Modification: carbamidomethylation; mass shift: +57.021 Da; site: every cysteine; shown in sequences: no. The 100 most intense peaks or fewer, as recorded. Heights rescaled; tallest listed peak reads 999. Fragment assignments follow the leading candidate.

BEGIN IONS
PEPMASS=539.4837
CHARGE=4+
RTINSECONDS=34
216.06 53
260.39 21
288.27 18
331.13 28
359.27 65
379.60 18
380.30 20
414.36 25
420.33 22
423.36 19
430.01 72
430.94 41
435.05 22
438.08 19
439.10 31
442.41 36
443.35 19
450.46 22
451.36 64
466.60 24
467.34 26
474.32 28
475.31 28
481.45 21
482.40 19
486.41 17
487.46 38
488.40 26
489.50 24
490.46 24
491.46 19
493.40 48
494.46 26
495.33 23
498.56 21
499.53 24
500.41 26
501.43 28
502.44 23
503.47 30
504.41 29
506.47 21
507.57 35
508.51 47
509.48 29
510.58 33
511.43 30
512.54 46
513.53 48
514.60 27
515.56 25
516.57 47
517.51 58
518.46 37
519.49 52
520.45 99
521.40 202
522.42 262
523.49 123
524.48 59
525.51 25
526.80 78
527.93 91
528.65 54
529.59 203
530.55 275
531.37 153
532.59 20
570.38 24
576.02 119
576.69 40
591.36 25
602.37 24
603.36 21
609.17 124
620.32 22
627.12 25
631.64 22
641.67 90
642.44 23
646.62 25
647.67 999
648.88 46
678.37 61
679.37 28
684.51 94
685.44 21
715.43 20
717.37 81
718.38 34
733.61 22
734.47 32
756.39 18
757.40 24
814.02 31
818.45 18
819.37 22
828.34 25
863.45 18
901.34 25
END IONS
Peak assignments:
mz,ion
647.67,y17 3+
522.42,b14 3+
609.17,y16 3+
576.02,y15 3+
520.45,y4
684.51,y12 2+
678.37,y6
216.06,b2
331.13,b3
679.37,y6 isotope
591.36,y5
Peptide matches: {"SQDVVCVDDHNHASAPM[Oxidation]TR": 0.99}
Modified residues: oxidation on M17
Chemical formula: C85H135N29O33S2
Neutral mass: 2153.906 Da
Order not shown by the fragments: S1-Q2, V5-V7, D8-A13, P16-R19

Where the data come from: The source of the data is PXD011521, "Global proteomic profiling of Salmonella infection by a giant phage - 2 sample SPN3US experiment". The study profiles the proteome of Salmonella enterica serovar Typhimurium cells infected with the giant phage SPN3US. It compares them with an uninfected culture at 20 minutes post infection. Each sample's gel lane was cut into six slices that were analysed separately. Peptides were generated by digestion with trypsin. The peptides were measured on LTQ Orbitrap Velos. Fragment m/z values are accurate only to about 0.5.